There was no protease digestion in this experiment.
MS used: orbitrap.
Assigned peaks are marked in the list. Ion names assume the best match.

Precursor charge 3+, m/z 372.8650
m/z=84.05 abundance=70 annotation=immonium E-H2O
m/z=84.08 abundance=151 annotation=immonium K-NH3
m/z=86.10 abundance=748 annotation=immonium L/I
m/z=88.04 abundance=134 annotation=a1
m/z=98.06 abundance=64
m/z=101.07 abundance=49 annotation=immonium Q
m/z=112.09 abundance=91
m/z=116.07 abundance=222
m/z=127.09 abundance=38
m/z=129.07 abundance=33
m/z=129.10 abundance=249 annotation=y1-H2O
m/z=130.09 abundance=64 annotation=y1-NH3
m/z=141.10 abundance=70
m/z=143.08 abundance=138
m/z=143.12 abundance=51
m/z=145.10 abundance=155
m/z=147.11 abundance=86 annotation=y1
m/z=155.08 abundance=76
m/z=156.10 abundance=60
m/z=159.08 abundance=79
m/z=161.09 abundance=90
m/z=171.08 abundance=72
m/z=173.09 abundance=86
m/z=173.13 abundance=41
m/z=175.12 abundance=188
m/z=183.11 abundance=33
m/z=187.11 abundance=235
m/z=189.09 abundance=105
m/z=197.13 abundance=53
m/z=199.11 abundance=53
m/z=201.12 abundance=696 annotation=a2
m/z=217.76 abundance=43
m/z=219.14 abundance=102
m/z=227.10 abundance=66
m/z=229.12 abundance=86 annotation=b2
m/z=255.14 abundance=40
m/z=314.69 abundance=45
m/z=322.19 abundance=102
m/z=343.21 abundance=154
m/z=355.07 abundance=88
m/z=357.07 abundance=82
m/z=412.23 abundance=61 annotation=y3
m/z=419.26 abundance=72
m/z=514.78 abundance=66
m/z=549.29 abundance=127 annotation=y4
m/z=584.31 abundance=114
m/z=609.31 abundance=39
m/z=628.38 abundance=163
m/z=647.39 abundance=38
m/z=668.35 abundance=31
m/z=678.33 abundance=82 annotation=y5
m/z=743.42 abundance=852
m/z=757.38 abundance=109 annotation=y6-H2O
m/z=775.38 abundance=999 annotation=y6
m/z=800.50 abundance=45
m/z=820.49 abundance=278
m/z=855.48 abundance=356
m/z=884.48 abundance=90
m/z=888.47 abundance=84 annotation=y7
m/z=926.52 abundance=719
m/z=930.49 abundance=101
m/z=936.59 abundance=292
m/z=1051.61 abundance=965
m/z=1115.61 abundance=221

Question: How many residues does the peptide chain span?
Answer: Its length is 9 residues.

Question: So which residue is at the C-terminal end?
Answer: Lysine (K)

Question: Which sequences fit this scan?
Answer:
1. DIIPEHHQK	very high, 99%

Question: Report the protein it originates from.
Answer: Exocyst complex component 7 (EXOC7, Q9UPT5), residues 384 to 392.

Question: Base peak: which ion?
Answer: m/z 775.38 corresponds to y6, i.e. the last 6 residues (PEHHQK), charge 1+.

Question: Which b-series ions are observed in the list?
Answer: b2.